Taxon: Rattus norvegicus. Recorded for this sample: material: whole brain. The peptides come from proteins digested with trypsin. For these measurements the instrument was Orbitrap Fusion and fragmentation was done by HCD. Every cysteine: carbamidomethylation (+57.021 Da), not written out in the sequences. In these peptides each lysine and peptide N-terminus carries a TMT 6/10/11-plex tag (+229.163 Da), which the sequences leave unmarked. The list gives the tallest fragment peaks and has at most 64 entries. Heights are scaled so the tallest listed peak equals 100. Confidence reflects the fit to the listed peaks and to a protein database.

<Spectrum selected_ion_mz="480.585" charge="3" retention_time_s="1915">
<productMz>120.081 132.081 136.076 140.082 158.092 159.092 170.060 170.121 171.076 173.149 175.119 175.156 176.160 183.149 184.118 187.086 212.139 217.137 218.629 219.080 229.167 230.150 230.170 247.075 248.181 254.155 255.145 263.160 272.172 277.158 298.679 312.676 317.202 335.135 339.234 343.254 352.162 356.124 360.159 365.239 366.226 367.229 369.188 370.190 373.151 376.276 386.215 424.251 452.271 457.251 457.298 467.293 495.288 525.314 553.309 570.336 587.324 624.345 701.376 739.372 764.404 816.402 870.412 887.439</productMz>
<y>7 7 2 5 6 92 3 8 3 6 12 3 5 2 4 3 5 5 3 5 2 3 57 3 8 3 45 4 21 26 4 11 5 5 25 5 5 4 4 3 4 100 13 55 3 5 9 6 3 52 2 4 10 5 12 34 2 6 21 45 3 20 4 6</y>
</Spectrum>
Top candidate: HWADMLANPR
Confidence: firm
Modifications: only the fixed ones | Chemical formula: C61[13C]4H99N18[15N]O16S | Theoretical neutral mass: 1438.7342 Da | Explained intensity: 82% | Measured neutral mass: 1438.733 Da
Peaks accounted for: [(367.229, "b1"), (159.092, "W immonium"), (230.170, "cleaved tag"), (370.190, "b4(2+)"), (457.251, "y4"), (255.145, "y2-17"), (739.372, "b4"), (570.336, "y5"), (277.158, "b2(2+)"), (339.234, "a1"), (701.376, "y6"), (272.172, "y2"), (816.402, "y7"), (369.188, "y3-17"), (175.119, "y1"), (553.309, "b2"), (312.676, "b3(2+)"), (386.215, "y3"), (887.439, "y8"), (624.345, "b3"), (158.092, "y1-17"), (219.080, "DM-28 internal"), (525.314, "a2"), (870.412, "b5"), (184.118, "b1(2+)"), (360.159, "DML internal"), (247.075, "DM internal"), (373.151, "WAD internal")]